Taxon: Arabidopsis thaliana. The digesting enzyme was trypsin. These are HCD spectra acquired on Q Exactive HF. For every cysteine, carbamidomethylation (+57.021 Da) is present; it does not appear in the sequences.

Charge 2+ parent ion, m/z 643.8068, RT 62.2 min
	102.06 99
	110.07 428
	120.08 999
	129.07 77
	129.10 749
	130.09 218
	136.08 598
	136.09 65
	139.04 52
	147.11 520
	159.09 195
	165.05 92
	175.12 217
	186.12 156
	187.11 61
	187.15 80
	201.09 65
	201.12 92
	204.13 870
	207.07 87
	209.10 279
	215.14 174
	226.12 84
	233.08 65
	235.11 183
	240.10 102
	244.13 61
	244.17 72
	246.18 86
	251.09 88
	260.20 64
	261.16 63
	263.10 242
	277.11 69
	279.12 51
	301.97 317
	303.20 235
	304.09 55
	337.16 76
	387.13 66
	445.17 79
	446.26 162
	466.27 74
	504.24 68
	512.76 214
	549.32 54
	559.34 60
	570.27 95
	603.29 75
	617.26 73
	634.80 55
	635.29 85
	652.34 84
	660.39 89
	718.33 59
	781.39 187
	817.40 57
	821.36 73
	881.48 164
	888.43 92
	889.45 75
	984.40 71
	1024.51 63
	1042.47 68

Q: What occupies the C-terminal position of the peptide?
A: K (lysine).

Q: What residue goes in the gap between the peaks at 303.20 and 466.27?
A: The separation is 163.07, consistent with tyrosine (Y) at residue mass 163.06.

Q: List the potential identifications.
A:
* FDDKEWYVGK: firm, 99%

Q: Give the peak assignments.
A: 147.11 (y1), 204.13 (y2), 303.20 (y3), 466.27 (y4), 652.34 (y5), 781.39 (y6), 1024.51 (y8), 512.76 (y8++), 570.27 (y9++), 263.10 (b2), 984.40 (b7), 129.10 (y1-H2O), 130.09 (y1-NH3), 186.12 (y2-H2O), 187.11 (y2-NH3), 504.24 (y8-NH3++), 617.26 (b5-H2O), 235.11 (a2), 634.80 (parent-H2O++), 635.29 (parent-NH3++), 244.13 (internal DK), 102.06 (immonium E), 120.08 (immonium F), 136.08 (immonium Y), 159.09 (immonium W)

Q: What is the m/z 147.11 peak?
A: m/z 147.11, ion y1, the last residue (K), charge 1+.

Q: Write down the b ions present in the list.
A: b2 and b7.

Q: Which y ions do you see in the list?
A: y1, y2, y3, y4, y5, y6, y8 and y9.